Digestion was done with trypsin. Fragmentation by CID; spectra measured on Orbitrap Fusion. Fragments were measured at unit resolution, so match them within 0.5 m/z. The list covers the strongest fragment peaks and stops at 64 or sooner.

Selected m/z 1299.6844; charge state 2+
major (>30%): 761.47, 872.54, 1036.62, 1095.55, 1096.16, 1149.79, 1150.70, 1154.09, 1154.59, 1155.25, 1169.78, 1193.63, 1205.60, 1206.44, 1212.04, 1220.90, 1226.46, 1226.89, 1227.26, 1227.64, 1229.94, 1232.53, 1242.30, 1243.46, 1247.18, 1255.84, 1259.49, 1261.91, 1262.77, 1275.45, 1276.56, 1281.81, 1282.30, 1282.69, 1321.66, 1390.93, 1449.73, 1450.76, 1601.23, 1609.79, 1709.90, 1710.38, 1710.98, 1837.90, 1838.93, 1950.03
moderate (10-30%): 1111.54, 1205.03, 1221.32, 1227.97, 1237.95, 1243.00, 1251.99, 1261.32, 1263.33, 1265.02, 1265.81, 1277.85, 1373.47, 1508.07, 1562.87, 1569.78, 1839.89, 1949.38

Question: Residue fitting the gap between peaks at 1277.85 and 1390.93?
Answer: The residue mass of leucine or isoleucine (L/I) is 113.08, which matches the gap of 113.08.

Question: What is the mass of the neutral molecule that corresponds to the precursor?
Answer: The neutral mass is 2597.354 Da, from (m/z − 1.00728) × 2.

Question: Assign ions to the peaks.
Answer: 761.47 y(7)+; 1036.62 y(9)+; 1149.79 y(10)+; 1277.85 y(11)+; 1390.93 y(12)+; 1096.16 y(19)++; 1243.00 y(22)++; 1095.55 b(10)+; 1321.66 b(12)+; 1449.73 b(13)+; 1562.87 b(14)+; 1709.90 b(15)+; 1837.90 b(16)+; 1150.70 y(10)+ iso1; 1450.76 b(13)+ iso1

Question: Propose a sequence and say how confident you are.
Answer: NVGHEISENDLLQLFQPFGVITK - 99%